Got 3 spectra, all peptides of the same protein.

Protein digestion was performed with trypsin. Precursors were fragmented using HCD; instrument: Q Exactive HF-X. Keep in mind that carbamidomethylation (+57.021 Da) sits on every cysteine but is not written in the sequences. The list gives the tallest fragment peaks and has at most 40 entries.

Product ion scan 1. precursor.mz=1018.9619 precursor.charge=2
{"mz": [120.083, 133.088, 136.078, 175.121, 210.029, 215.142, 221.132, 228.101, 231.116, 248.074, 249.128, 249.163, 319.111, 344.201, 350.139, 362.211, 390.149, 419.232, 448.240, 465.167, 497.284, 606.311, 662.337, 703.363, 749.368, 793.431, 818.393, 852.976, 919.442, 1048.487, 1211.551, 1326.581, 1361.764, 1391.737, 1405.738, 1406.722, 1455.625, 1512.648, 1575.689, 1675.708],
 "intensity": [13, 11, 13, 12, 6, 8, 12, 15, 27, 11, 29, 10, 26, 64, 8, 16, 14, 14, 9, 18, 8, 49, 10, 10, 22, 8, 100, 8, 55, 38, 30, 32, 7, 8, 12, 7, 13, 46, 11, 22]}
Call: FTIYGEDYETPDGTCIR
ID confidence: confident
Annotation:
120.083 → imm(F)
136.078 → imm(Y)
175.121 → y1
215.142 → TI internal
221.132 → a2
231.116 → b2-H2O
249.128 → b2
319.111 → GTC internal
344.201 → b3-H2O
350.139 → YGE internal
362.211 → b3
448.240 → y3
465.167 → YGED internal
606.311 → y5
818.393 → y7
919.442 → y8
1048.487 → y9
1211.551 → y10
1326.581 → y11
1455.625 → y12
1512.648 → y13
1675.708 → y14

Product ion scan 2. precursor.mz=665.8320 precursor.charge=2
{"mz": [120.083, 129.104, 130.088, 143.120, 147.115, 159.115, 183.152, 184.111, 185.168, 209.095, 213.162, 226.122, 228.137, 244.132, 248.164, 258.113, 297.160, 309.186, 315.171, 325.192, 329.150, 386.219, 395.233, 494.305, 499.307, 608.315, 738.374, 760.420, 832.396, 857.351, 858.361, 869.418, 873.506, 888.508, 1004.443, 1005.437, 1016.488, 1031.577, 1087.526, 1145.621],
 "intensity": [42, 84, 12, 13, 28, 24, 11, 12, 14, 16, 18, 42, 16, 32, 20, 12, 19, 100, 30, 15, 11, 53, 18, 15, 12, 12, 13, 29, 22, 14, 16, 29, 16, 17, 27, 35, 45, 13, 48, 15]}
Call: DKAFMEDVFTK
ID confidence: confident
Annotation:
120.083 → imm(F)
129.104 → y1-H2O
130.088 → y1-NH3
147.115 → y1
226.122 → b2-H2O
244.132 → b2
248.164 → y2
297.160 → b3-H2O
315.171 → b3
395.233 → y3
494.305 → y4
608.315 → y10++
738.374 → y6
869.418 → y7
1016.488 → y8
1087.526 → y9
Probable second peptide in the scan: SVNGTLNFIPNR, charge 2, m/z 666.36; its peaks: y3 386.219, y4 499.307, y6 760.420, y7 873.506, y9 1031.577, y10 1145.621

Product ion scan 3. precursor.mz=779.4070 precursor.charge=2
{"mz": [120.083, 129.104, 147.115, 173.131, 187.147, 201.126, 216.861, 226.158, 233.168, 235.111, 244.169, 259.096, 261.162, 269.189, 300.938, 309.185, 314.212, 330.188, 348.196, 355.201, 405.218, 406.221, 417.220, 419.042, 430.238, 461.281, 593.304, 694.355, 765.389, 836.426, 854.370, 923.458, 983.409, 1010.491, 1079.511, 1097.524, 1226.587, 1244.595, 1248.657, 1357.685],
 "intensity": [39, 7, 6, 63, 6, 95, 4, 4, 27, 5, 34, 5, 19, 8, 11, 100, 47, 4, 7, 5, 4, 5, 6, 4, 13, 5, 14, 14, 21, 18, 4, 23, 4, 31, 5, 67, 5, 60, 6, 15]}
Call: SIIFSSSAATYGEPK
ID confidence: confident
Annotation:
120.083 → imm(F)
129.104 → y1-H2O
147.115 → y1
173.131 → a2
201.126 → b2
226.158 → y2-H2O
233.168 → IF-CO internal
235.111 → FS internal
244.169 → y2
261.162 → IF internal
314.212 → b3
330.188 → IFS-H2O internal
348.196 → IFS internal
355.201 → y3-H2O
430.238 → y4
461.281 → b4
593.304 → y5
694.355 → y6
765.389 → y7
836.426 → y8
923.458 → y9
1010.491 → y10
1079.511 → y11-H2O
1097.524 → y11
1226.587 → y12-H2O
1244.595 → y12
1357.685 → y13

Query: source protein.
UDP-glucose 4-epimerase (galE, A0AAW9JYU7, Carnobacterium maltaromaticum).

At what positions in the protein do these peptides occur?
DKAFMEDVFTK (54-64), SIIFSSSAATYGEPK (111-125), FTIYGEDYETPDGTCIR (205-221).

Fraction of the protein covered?
The covered part amounts to 43 of 341 residues (13%).